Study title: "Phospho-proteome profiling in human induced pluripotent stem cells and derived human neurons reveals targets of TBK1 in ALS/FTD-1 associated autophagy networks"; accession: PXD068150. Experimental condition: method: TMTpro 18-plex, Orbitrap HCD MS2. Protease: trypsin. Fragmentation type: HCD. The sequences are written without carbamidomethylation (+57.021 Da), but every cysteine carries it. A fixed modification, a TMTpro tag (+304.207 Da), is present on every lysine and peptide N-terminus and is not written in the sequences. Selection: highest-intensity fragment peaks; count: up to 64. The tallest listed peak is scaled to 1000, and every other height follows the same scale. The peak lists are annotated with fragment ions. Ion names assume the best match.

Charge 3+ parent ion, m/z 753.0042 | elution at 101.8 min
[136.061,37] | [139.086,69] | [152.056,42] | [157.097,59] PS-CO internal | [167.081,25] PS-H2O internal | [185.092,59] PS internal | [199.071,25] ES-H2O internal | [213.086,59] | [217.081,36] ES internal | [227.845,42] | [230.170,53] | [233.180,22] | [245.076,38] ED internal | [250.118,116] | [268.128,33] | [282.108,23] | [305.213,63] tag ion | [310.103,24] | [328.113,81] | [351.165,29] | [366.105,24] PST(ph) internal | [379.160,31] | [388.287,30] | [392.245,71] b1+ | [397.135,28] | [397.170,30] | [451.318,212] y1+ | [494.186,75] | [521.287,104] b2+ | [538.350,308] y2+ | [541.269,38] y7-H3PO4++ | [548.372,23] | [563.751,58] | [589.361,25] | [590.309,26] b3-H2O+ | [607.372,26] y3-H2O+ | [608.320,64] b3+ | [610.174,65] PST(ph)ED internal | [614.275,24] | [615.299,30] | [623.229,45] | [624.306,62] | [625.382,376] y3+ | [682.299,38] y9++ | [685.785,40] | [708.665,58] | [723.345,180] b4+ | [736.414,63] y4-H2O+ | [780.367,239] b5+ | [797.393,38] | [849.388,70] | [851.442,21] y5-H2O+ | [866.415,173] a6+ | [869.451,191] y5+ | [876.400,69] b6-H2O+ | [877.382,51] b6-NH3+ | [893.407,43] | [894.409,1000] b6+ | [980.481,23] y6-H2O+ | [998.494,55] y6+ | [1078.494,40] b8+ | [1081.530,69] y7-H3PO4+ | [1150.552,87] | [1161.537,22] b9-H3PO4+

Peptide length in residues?
Residues: 15.

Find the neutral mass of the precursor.
2255.991 Da, i.e. (m/z − 1.00728) × 3.

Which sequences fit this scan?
{"SESDGNPST(ph)EDESSK": 0.95}

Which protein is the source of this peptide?
Homeobox protein SIX4 (SIX4, Q9UIU6), residues 288 to 302.